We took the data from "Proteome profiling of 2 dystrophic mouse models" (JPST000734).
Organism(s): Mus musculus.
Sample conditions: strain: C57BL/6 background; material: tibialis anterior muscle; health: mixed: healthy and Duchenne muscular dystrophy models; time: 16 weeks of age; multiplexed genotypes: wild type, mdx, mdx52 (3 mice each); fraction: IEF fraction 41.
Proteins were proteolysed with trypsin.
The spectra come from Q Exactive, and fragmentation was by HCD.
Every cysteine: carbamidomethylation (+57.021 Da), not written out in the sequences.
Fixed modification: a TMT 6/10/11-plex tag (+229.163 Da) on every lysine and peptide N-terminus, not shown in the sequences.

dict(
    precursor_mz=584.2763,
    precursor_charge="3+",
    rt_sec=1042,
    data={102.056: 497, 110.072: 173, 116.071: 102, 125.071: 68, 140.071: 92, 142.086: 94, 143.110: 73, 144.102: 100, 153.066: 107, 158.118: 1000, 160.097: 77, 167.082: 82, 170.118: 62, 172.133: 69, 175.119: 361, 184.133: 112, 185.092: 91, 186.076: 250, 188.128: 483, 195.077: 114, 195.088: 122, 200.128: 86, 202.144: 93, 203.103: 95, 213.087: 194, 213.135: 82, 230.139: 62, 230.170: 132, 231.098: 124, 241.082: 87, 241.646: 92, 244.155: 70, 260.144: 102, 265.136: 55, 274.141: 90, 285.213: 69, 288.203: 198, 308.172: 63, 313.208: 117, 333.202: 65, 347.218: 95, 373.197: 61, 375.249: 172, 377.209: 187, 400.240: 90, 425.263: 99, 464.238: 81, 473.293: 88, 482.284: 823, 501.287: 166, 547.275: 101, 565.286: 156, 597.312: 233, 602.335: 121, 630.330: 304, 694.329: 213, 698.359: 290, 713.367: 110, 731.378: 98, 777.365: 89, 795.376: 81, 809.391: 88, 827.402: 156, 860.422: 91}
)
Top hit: M(ox)STETEETDGHLR
Chance of being right: 0.99
Theoretical neutral mass: 1749.8042 Da; Cleavages seen: 12 of 12; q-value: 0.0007; Precursor neutral mass: 1749.807 Da; Order taken from the database: none
Annotation: 102.056 is imm. E, 110.072 is imm. H, 175.119 is y1, 213.135 is y3²⁺, 230.170 is whole tag, 241.646 is y4²⁺, 288.203 is y2, 308.172 is int GHL, 377.209 is b1, 400.240 is b2-CH4SO, 425.263 is y3, 464.238 is b2, 482.284 is y4, 501.287 is b3-CH4SO, 547.275 is b3-H2O, 565.286 is b3, 597.312 is y5, 630.330 is b4-CH4SO, 694.329 is b4, 698.359 is y6, 731.378 is b5-CH4SO, 777.365 is b5-H2O, 795.376 is b5, 809.391 is y7-H2O, 827.402 is y7, 860.422 is b6-CH4SO